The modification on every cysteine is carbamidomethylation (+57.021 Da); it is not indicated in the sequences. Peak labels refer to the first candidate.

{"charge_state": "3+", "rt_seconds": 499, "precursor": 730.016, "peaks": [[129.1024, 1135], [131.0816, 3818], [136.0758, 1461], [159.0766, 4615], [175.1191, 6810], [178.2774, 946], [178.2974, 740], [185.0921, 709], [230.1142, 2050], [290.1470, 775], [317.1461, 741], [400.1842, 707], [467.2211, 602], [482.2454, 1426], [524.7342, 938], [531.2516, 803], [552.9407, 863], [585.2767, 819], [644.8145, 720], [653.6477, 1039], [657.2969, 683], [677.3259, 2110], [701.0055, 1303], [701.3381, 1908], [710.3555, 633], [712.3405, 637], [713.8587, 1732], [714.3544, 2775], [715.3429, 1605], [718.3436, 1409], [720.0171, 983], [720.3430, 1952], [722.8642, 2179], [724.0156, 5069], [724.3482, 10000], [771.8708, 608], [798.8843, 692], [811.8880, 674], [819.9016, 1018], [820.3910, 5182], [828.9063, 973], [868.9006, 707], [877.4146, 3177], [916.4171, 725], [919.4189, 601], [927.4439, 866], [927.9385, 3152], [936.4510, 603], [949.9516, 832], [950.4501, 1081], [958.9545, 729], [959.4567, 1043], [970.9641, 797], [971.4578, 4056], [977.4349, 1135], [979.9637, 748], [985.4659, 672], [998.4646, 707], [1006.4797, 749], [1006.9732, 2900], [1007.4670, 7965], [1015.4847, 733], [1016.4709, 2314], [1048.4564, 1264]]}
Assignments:
175.1191: y1 +R
290.1470: y2 +D
467.2211: y8 2+
531.2516: y10 2+ +GA
644.8145: y12 2+ +VQ
722.8642: y13 2+ +R
828.9063: y15 2+ +PD
936.4510: y17 2+ +TN
979.9637: y18 2+ +S
653.6477: y18 3+
1015.4847: y19 2+ +A
677.3259: y19 3+
701.0055: y20 3+ +A
159.0766: b2 +SA
230.1142: b3 +A
317.1461: b4 +S
949.9516: b19 2+
1007.4670: b20 2+ +D
916.4171: y8-NH3
713.8587: y13-H2O 2+
714.3544: y13-NH3 2+
771.8708: y14-NH3 2+
819.9016: y15-H2O 2+
820.3910: y15-NH3 2+
877.4146: y16-NH3 2+
927.4439: y17-H2O 2+
927.9385: y17-NH3 2+
970.9641: y18-H2O 2+
971.4578: y18-NH3 2+
1006.4797: y19-H2O 2+
1006.9732: y19-NH3 2+
400.1842: b5-H2O
998.4646: b20-H2O 2+
131.0816: a2
724.0156: prec-H2O 3+
701.3381: y20 3+ isotope
724.3482: prec-H2O 3+ isotope
950.4501: b19 2+ isotope
Top candidate: SAASTNPDRVQGAGGQNMRDR 99%
Modified residues: none
Calculated mass: 2187.0199 Da
Protein match: Nucleolar GTP-binding protein 2 (Gnl2, Q99LH1)
Species: Mus musculus
Neutral mass: 2187.026 Da
Residues whose order the peaks leave open: T5-N6, P7-D8, V10-Q11, G12-A13, G14-R19

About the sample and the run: Sampled organism(s): Mus musculus. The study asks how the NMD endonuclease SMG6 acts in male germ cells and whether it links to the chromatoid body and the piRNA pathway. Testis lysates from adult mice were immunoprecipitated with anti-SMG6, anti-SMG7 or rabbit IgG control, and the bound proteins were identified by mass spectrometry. The sample: material: chromatoid body from testis; genotype: Smg6 germ-cell conditional knockout (Ngn3-Cre); extract: DDX4 immunoprecipitation (chromatoid body isolation). Proteolysis was carried out with trypsin. Acquisition: HCD on LTQ Orbitrap Elite.